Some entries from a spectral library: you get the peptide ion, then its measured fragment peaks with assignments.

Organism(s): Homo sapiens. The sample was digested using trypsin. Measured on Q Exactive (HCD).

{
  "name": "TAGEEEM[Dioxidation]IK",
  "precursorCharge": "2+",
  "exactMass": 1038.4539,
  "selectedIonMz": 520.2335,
  "peaks": [[72.082,36],[73.048,75],[74.061,303,"a(1)+"],[84.045,186,"imm. E-H2O"],[84.081,125,"imm. K-NH3"],[86.097,313,"imm. L/I"],[91.058,71],[101.066,34],[101.071,303],[102.055,59,"imm. E"],[110.072,55],[113.455,43],[129.103,111,"y(1)-H2O+"],[130.086,40,"y(1)-NH3+"],[145.097,999,"a(2)+"],[145.108,42],[147.113,127,"y(1)+"],[149.045,122],[157.096,48],[167.055,295],[168.055,41],[173.092,339,"b(2)+"],[175.119,122],[185.093,47],[187.071,56,"int GE"],[209.103,41],[230.114,52,"b(3)+"],[239.094,39],[241.085,43],[259.090,44],[260.198,51,"y(2)+"],[262.148,38],[281.050,54],[299.062,554],[301.058,67],[344.976,59],[404.115,51],[423.229,56,"y(3)+"],[453.817,46],[681.320,62,"y(5)+"],[867.381,220,"y(7)+"]]
}
Estimated probability: 0.90

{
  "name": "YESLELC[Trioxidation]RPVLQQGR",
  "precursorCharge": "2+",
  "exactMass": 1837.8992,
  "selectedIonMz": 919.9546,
  "peaks": [[129.102,14],[136.075,152,"imm. Y"],[147.113,16],[157.109,33,"y(1)-H2O+"],[158.092,40,"y(1)-NH3+"],[169.133,22,"int PV-CO"],[173.129,25,"int SL-CO"],[175.119,133,"y(1)+"],[178.053,16],[185.103,41],[197.129,22,"int PV"],[201.124,42,"int SL"],[202.087,18],[215.114,28,"y(2)-NH3+"],[232.140,252,"y(2)+"],[243.133,33,"int LE"],[265.118,88,"a(2)+"],[291.076,33],[293.114,98,"b(2)+"],[308.103,150,"int C[Trioxidation]R"],[312.156,35,"int ESL-H2O"],[330.166,25,"int ESL"],[339.214,80],[342.189,27,"y(3)-H2O+"],[343.171,64,"y(3)-NH3+"],[353.228,26,"int RPV"],[360.199,319,"y(3)+"],[362.136,42,"b(3)-H2O+"],[380.145,71,"b(3)+"],[421.187,108,"int LC[Trioxidation]R"],[438.322,26],[440.927,119],[440.993,41],[450.243,73],[466.310,35,"int RPVL"],[468.774,40,"y(8)-NH3++"],[470.246,32,"y(4)-H2O+"],[471.233,80,"y(4)-NH3+"],[477.285,465,"y(8)++"],[488.258,295,"y(4)+"],[532.217,92],[568.339,39],[601.341,232,"y(5)+"],[728.339,35],[780.438,113,"y(7)-NH3+"],[797.461,999,"y(7)+"],[878.972,40],[960.480,99],[1104.554,198,"y(9)+"],[1217.633,111,"y(10)+"],[1346.688,42,"y(11)+"]]
}
Estimated probability: 0.85